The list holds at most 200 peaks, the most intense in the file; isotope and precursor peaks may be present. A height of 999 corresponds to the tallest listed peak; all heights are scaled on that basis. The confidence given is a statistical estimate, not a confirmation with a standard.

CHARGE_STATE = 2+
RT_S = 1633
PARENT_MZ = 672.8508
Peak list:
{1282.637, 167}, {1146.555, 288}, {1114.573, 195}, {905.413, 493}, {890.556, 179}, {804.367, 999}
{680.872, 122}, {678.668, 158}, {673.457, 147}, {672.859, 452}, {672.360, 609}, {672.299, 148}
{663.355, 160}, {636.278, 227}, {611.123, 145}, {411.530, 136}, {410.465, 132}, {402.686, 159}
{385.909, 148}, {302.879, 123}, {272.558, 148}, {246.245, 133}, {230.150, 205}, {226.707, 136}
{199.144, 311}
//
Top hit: VVAGITPAGQC(+57.02)SGK (high)
PTMs: carbamidomethylation on C11; Monoisotopic mass: 1343.6867 Da; Share of listed intensity explained: 40%; Bond coverage: 4 of 13; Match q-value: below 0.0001; Source protein: 6-phosphofructo-2-kinase 1-like protein (CTHT_0008350, G0S011); Position in protein: 191-204; Organism: Chaetomium thermophilum
Peak annotations:
m/z 199.14: b2
m/z 402.69: y8²⁺
m/z 636.28: y6
m/z 804.37: y8
m/z 905.41: y9
m/z 1146.56: y12

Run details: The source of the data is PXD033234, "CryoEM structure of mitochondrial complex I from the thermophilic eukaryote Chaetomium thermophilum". Material from Thermochaetoides thermophila was analysed. The sample: material: purified mitochondrial complex I. Digest: trypsin. Run on Orbitrap Fusion Lumos, fragmented with HCD.